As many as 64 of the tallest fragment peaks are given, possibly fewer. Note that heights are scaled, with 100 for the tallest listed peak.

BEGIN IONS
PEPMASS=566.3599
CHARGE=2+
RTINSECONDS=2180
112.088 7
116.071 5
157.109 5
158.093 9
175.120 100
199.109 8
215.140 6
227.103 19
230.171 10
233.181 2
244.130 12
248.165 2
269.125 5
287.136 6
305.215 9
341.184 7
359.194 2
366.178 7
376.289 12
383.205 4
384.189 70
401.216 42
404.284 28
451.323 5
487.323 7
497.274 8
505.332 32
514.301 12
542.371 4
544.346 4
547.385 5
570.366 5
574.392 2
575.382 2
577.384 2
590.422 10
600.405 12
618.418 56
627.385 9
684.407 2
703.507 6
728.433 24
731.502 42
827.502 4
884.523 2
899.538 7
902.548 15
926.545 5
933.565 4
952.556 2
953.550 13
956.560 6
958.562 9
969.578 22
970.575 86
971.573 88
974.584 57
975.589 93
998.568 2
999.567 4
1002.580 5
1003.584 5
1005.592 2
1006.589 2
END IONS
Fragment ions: 175.120 (y(1) +R) | 401.216 (y(3) +PE) | 514.301 (y(4) +L) | 627.385 (y(5) +L) | 728.433 (y(6) +T) | 404.284 (b(1) +(+304.21)-V) | 505.332 (b(2) +T) | 618.418 (b(3) +L) | 731.502 (b(4) +L) | 157.109 (y(1)-H2O) | 158.093 (y(1)-NH3) | 287.136 (y(2)-NH3) | 383.205 (y(3)-H2O) | 384.189 (y(3)-NH3) | 497.274 (y(4)-NH3) | 487.323 (b(2)-H2O) | 600.405 (b(3)-H2O) | 376.289 (a(1)) | 590.422 (a(3)) | 703.507 (a(4)) | 199.109 (int(PE-CO)) | 215.140 (int(TL)) | 227.103 (int(PE)) | 112.088 (imm. R-NH3) | 305.215 (tag ion)
Top hit: (+304.21)-VTLLPER (prob. 95%)
Chemical formula: C45[13C]7H91N11[15N]2O14
Precursor mass error: +6.0 ppm
Bonds covered: 5 of 6
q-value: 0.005
Source protein: Protein Niban 1 (Niban1, Q3UW53)
Position in protein: 412-418
Protein's organism: Mus musculus
Precursor neutral mass: 1130.705 Da

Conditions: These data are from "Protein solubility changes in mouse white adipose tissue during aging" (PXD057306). Species: Mus musculus. Sample details: run type: fraction series; material: white adipose tissue; fraction: basic pH reverse phase fraction 34. Digested with trypsin. How were the spectra acquired? On Q Exactive HF, using HCD.